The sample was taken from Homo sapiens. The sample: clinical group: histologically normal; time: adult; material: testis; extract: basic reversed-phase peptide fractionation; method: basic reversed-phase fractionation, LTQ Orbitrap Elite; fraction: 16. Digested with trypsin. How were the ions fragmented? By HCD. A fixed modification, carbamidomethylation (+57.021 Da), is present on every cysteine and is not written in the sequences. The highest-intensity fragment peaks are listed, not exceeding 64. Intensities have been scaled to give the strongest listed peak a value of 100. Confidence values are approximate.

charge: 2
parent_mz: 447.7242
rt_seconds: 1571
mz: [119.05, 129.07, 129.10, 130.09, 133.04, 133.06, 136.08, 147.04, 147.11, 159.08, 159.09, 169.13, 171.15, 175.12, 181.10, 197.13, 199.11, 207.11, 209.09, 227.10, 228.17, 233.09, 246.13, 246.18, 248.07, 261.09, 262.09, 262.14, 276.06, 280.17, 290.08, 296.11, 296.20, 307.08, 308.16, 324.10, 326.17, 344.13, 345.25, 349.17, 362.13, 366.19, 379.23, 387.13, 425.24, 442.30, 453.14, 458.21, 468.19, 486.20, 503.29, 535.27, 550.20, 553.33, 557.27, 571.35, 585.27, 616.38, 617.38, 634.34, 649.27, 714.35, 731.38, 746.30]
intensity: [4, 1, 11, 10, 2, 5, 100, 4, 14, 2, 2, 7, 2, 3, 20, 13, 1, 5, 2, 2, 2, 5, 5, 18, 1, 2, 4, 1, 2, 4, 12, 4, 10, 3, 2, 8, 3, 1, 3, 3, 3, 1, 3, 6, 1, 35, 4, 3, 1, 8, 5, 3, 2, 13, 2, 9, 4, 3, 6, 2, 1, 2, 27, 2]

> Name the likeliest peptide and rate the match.
YCEPVVK, 0.99

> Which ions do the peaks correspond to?
ion	m/z
y1+	147.11
y2+	246.18
y3+	345.25
y4+	442.30
y5+	571.35
y6+	731.38
y6++	366.19
b2+	324.10
b3+	453.14
b4+	550.20
b5+	649.27
y1-H2O+	129.10
y1-NH3+	130.09
y2-H2O+	228.17
y5-H2O+	553.33
y6-NH3+	714.35
a2+	296.11
internal PV-CO	169.13
internal PV	197.13
internal EP-CO	199.11
internal EP-H2O	209.09
internal EP	227.10
internal CE-CO	262.09
internal CE	290.08
internal PVV	296.20
internal EPV-H2O	308.16
internal EPV	326.17
internal CEP	387.13
internal EPVV	425.24
internal CEPV	486.20
imm(C(cam))	133.04
imm(Y)	136.08

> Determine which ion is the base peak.
m/z: 136.08 | Ion: imm(Y) | Description: the immonium ion of tyrosine

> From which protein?
Origin recognition complex subunit 5 (ORC5, O43913), residues 236 to 242.

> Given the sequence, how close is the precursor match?
The error is +2.4 ppm, given a calculated m/z of 447.7231.